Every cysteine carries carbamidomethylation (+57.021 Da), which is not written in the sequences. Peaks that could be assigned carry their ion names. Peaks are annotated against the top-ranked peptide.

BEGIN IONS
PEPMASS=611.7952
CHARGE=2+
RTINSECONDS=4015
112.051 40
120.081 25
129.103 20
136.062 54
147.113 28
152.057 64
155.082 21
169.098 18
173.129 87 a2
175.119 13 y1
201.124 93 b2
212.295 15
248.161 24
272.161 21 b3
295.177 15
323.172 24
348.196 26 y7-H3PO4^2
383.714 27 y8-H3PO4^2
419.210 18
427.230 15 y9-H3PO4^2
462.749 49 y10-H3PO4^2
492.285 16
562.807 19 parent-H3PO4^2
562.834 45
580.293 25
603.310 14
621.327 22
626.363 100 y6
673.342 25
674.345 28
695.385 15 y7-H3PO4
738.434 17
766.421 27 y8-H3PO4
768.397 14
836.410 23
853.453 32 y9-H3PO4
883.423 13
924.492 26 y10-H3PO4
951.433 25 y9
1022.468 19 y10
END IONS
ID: SLASAS[Phospho]PPLSGR
Conf.: 99%
Modifications: phosphorylation on S6
Elemental formula: C48H84N15O20P
Theoretical neutral mass: 1221.5755 Da
Share of listed intensity explained: 49%
Bonds covered: 4 of 11
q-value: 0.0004
From protein: Liprin-alpha-4 (PPFIA4, O75335)
Protein positions: 635-646
Species: Homo sapiens
Measured neutral mass: 1221.576 Da
Specificity: one end was not made by the enzyme

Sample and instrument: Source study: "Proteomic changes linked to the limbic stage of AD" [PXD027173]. The sample derives from Homo sapiens. Recorded for this sample: material: brain tissue, entorhinal cortex; clinical group: Alzheimer's disease (Braak stage III-IV); extract: Fe(III)-IMAC phosphopeptide enrichment. Protease used: trypsin. Instrument used: Q Exactive HF. Fragmentation used: HCD.